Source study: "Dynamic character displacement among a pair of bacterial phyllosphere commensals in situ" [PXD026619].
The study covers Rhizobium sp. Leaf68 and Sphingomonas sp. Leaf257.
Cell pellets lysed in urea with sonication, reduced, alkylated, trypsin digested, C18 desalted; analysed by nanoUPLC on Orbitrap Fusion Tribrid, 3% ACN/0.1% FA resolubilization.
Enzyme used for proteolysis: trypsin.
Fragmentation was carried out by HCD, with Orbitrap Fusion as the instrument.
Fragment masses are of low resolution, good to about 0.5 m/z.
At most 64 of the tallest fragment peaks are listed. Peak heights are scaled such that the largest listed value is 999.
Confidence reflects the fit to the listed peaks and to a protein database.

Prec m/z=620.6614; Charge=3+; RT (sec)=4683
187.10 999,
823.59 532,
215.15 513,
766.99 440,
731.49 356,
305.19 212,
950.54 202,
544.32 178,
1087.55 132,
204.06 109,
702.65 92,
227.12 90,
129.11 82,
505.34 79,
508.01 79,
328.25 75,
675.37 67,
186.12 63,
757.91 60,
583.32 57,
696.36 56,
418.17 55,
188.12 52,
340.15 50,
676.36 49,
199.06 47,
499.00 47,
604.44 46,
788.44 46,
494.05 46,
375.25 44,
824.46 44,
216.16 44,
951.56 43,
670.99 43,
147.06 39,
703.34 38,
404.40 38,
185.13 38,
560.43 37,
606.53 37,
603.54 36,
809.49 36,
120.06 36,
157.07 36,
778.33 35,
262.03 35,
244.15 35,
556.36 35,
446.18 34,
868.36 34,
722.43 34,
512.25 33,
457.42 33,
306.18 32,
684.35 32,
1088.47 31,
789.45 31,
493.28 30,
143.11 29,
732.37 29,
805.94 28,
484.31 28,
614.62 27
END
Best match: TLLAGGFLHGDC[Carbamidomethyl]ITVTGK - tentative, 50% / TLLAGGFLHGDC[Carbamidomethyl]LTVTGK - tentative, 50%
I/L variants: identical fragment masses.
Neutral mass: 1858.962 Da
Fragment assignments for the leading candidate: y1 = 147.06; y2 = 204.06; y3 = 305.19; y4 = 404.40; y5 = 505.34; y9 = 950.54; y10 = 1087.55; y10^2+ = 544.32; y13^2+ = 702.65; y14^2+ = 731.49; y15^2+ = 766.99; y16^2+ = 823.59; b2 = 215.15; b3 = 328.25; b10^2+ = 484.31; y1-H2O = 129.11; y2-H2O = 186.12; a2 = 187.10; immonium F = 120.06; y9 iso1 = 951.56; y10 iso1 = 1088.47